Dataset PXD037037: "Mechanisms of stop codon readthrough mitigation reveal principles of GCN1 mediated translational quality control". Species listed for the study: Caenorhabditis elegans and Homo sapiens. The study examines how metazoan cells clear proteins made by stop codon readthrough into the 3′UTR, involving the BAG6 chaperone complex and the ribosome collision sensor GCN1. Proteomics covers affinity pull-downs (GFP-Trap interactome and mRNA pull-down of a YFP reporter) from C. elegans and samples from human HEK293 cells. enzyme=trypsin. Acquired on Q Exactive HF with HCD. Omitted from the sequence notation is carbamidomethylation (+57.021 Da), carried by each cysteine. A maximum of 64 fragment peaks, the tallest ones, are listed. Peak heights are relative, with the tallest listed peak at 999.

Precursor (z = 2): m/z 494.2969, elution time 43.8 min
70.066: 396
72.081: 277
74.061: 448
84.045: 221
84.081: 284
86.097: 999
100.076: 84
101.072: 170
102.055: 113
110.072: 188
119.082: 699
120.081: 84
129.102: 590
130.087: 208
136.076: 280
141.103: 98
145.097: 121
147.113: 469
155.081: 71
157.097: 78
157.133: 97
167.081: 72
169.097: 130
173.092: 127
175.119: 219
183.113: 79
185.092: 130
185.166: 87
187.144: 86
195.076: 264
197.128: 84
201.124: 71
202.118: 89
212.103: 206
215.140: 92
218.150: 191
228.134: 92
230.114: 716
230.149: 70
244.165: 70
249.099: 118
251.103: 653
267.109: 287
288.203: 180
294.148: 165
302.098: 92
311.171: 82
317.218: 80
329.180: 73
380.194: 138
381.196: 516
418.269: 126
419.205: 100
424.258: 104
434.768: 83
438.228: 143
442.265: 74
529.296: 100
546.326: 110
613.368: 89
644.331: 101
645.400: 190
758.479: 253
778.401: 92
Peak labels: y1 +K 147.113, y2 +A 218.150, y3 +V 317.218, y4 +T 418.269, y5 +Q 546.326, y6 +V 645.400, y7 +L 758.479, b2 +TQ 230.114, b4 +LV 442.265, y1-H2O 129.102, y1-NH3 130.087, y2-NH3 201.124, y5-NH3 529.296, y8-H2O++ 434.768, b2-H2O 212.103, b4-H2O 424.258, a1 74.061, a2 202.118, VQT-H2O internal 311.171, VQT internal 329.180, V immonium 72.081, Q-NH3 immonium 84.045, K-NH3 immonium 84.081, L/I immonium 86.097, Q immonium 101.072
Interpretation: TQLVQTVAK
Estimated confidence: firm, 99%
Mods: none | Elemental formula: C43H78N12O14 | Calculated monoisotopic mass: 986.5760 Da | Precursor error: +3.2 ppm | Matched intensity: 49% | Backbone bonds with an ion: 7 of 8 | Measured neutral mass: 986.579 Da | Residues whose order the peaks leave open: T1-Q2